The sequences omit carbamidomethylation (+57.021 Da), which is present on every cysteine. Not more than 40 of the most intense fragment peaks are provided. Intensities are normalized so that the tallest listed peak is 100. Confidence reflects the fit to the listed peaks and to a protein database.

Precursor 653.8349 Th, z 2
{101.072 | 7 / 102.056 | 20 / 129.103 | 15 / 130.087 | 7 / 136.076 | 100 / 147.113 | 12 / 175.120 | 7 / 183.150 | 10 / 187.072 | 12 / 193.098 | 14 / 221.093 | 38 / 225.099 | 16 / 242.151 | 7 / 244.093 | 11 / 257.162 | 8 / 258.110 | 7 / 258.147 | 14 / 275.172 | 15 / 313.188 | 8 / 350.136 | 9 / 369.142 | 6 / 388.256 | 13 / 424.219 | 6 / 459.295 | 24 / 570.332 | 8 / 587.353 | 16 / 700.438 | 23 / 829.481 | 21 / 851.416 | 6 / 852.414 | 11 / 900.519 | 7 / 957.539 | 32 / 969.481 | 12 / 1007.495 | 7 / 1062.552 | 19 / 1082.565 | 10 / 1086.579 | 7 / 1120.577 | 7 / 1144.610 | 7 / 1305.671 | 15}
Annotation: 147.113: y1, 275.172: y2, 388.256: y3, 459.295: y4, 587.353: y5, 700.438: y6, 829.481: y7, 900.519: y8, 957.539: y9, 1086.579: y10, 221.093: b2, 350.136: b3, 129.103: y1-H2O, 130.087: y1-NH3, 257.162: y2-H2O, 258.147: y2-NH3, 570.332: y5-NH3, 193.098: a2, 187.072: internal GE, 242.151: internal LQ, 244.093: internal GEG, 258.110: internal EGA, 313.188: internal LQA, 101.072: imm(Q), 102.056: imm(E), 136.076: imm(Y)
Peptide: YGEGAELQALQK
How sure: 99%
Alternatives: nothing close
Chemical formula: C57H91N15O20
Calculated mass: 1305.6565 Da
Precursor error: -0.9 ppm
Matched intensity: 77%
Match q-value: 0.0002
From protein: Neutral metalloproteinase (prtS, A0ABY3Z6J2)
Residues: 323-334
Organism: Streptomyces rimosus
Observed mass: 1305.655 Da
Order not shown by the fragments: Y1-G2

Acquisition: The sample material stems from Streptomyces rimosus subsp. rimosus. Recorded for this sample: material: cells. Cleaved with trypsin. Which instrument? Q Exactive HF. Where isotope peaks gave a fragment's charge, it was converted to its singly charged m/z.